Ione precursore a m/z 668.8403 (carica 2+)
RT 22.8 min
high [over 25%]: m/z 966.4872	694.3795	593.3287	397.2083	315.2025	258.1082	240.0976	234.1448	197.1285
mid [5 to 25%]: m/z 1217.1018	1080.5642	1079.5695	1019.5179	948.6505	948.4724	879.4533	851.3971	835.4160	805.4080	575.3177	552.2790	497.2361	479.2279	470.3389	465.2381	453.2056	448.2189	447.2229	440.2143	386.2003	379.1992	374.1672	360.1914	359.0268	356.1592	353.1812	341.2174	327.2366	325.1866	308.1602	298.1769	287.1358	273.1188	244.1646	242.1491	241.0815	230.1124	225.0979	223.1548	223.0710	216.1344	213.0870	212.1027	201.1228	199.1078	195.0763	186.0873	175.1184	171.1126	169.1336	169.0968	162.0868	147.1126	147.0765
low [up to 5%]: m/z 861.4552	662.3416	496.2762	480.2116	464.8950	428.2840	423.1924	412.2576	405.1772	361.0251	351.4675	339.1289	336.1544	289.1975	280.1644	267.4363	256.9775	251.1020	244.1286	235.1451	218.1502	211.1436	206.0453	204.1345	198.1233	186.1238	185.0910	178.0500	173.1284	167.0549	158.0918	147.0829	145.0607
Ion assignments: 145.06 internal-SG | 147.11 y1 | 158.09 internal-GQ-28 | 169.13 internal-PV-28 | 171.11 internal-TP-28 | 173.13 internal-LS-28 | 186.09 internal-GQ | 197.13 internal-PV | 199.11 internal-TP | 201.12 internal-LS | 216.13 y2-18 | 230.11 a2 | 234.14 y2 | 240.10 b2-18 | 241.08 b2-17 | 242.15 internal-QL | 251.10 internal-YS | 258.11 b2 | 273.12 internal-SGQ | 280.16 internal-TPV-18 | 287.14 internal-GQT | 298.18 internal-TPV | 353.18 b3-18 | 360.19 internal-PVY | 374.17 internal-SGQT | 379.20 y3-18 | 386.20 internal-QLSG | 397.21 y3 | 440.21 b4-18 | 447.22 internal-PVYS | 496.28 y4 | 497.24 b5-18 | 575.32 y5-18 | 593.33 y5 | 694.38 y6 | 805.41 y7-17 | 879.45 y8 | 948.47 y9-18 | 966.49 y9 | 1079.57 y10 | 1080.56 y10 isotope
Sequences that fit:
1. EQLSGQTPVYSK	99%
Precursor mass error: -0.7 ppm | Intensity explained: 66% | Bonds covered: 9 of 11 | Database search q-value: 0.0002 | Cleavage: one end was not made by the enzyme | Order not fixed by the main ion series: E1-Q2, G5-Q6

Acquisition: The origin of the sample is Madurella mycetomatis. Digestion of the proteins employed trypsin. Spectra from Q Exactive, fragmentation method HCD.